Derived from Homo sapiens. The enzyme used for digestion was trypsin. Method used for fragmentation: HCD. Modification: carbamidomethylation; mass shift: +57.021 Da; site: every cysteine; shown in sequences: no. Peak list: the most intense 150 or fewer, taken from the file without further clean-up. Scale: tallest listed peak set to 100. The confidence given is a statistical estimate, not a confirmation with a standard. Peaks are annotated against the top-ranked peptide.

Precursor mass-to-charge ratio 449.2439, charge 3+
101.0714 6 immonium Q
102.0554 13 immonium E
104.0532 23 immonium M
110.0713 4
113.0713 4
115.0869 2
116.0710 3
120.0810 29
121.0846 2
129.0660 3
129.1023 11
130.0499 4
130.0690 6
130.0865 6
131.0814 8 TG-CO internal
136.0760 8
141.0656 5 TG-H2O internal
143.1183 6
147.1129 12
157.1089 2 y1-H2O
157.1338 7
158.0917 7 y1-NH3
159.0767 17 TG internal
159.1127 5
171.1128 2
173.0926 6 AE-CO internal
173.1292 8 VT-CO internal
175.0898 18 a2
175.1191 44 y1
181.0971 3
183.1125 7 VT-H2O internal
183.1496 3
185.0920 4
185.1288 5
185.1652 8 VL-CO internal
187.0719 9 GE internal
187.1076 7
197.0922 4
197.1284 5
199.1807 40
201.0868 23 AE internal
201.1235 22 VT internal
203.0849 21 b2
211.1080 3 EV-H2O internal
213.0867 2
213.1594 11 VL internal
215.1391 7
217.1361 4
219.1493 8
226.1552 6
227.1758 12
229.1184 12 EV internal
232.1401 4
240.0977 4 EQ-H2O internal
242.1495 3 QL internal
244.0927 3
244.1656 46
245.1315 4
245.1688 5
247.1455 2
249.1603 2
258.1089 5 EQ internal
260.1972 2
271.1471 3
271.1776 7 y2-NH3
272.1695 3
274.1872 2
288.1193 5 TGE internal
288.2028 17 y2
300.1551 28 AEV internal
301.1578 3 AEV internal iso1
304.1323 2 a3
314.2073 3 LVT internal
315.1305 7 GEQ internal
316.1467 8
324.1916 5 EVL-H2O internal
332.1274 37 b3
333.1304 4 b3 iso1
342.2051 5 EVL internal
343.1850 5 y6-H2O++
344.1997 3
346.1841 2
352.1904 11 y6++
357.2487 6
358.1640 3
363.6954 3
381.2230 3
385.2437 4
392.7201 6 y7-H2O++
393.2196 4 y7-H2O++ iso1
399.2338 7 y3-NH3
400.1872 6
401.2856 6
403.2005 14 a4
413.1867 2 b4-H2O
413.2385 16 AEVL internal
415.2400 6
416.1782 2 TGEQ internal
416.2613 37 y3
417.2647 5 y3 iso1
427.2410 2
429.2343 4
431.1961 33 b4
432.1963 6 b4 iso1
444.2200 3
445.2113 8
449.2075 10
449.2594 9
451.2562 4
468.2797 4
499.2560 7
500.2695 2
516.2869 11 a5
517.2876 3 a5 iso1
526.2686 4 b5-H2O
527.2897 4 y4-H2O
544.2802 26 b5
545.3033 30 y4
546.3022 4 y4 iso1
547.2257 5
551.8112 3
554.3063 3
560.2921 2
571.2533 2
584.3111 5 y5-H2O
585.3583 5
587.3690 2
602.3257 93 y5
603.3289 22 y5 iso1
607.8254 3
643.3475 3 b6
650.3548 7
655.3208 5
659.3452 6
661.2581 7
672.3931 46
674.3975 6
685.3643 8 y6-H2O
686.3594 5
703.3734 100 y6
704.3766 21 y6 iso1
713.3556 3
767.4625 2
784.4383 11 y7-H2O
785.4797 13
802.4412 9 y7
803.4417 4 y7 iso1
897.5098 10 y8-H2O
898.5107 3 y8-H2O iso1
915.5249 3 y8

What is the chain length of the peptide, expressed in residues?
It contains 12 residues.

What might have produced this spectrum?
MAEVLVTGEQLR
Probability: 0.99

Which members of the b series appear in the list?
b2, b3, b4, b5 and b6.

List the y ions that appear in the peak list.
y1, y2, y3, y4, y5, y6, y7 and y8.

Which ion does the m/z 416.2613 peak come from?
That peak, m/z 416.2613, is y3: the last 3 residues (QLR), charge 1+.